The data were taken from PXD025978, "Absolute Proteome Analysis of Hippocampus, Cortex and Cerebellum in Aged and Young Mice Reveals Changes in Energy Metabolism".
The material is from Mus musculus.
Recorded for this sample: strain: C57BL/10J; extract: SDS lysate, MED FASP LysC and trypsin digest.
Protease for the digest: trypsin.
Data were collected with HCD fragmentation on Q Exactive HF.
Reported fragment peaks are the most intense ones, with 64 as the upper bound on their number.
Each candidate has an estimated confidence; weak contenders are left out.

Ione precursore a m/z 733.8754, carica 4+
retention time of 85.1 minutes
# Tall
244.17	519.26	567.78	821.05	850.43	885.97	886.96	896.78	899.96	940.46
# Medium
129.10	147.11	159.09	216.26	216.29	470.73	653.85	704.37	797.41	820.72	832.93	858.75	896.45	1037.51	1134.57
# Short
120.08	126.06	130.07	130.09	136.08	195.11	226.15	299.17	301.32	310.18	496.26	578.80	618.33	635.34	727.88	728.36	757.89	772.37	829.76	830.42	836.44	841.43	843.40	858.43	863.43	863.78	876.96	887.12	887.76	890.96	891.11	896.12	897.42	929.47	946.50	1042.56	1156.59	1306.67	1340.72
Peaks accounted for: Imm-F 120.08 | y1-H2O 129.10 | y1-NH3 130.09 | Imm-Y 136.08 | y1 147.11 | Imm-W 159.09 | internal PP 195.11 | y2 310.18 | y7++ 470.73 | y3 496.26 | y8++ 519.26 | y9++ 567.78 | b15++ 757.89 | y5 772.37 | y22+++ 797.41 | y23+++ 829.76 | b18-H2O++ 841.43 | y6 843.40 | b18++ 850.43 | y24+++ 863.43 | b19-H2O++ 890.96 | y25+++ 896.45 | b19++ 899.96 | b27+++ 929.47 | y7 940.46 | y8 1037.51 | y9 1134.57
Likeliest peptide: SGTVTPGRSGLIRCEGAGVPPPAFEWYK
Probability: 0.99
Next best: -
Modified residues: none
Protein's organism: Mus musculus